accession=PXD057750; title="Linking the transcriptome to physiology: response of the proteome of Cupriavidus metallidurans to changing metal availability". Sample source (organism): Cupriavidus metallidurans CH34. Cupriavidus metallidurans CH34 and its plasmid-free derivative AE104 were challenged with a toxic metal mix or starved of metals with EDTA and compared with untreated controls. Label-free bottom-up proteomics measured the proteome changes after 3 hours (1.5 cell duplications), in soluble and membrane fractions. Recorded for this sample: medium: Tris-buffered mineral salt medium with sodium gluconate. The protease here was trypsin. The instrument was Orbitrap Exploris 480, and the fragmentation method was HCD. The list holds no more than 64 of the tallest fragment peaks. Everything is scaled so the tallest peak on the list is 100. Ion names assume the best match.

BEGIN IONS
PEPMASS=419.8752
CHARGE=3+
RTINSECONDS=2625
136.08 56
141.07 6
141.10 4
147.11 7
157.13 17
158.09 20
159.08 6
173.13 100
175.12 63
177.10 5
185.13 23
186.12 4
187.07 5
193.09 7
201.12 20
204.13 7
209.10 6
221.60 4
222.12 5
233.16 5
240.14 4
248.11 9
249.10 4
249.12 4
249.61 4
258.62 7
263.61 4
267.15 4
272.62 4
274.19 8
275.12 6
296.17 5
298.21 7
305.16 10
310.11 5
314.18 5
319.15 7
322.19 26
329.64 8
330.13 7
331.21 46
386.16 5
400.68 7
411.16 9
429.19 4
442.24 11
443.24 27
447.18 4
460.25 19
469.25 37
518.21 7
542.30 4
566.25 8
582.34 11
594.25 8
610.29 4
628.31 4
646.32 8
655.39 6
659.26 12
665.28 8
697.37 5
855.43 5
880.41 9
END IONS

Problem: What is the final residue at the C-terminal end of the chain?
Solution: Arginine, symbol R.

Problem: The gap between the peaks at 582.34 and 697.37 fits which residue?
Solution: The spacing comes out at 115.03. That corresponds to aspartate (D), residue mass 115.03.

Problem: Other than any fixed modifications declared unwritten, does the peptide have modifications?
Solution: No.

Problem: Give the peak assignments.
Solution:
175.12,y(1)+
469.25,y(3)+
322.19,y(2)+
158.09,y(1)-NH3+
582.34,y(4)+
305.16,y(2)-NH3+
248.11,b(2)-H2O+
411.16,internal HGTD
329.64,b(6)-H2O++
330.13,b(6)-NH3++
193.09,b(3)-H2O++
386.16,b(3)-NH3+
697.37,y(5)+
855.43,y(7)+
249.10,b(2)-NH3+
221.60,b(4)-H2O++
272.62,b(5)-NH3++

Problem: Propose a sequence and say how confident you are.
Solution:
1. QHHGTDLFFR - very strong, 99%
Likely interfering peptide: SLFGDHHAYGEEGVR, charge 4, m/z 419.20; its peaks: b(2)+ 201.12, y(2)+ 274.19, y(3)+ 331.21, y(4)+ 460.25, y(6)+ 646.32, y(8)+ 880.41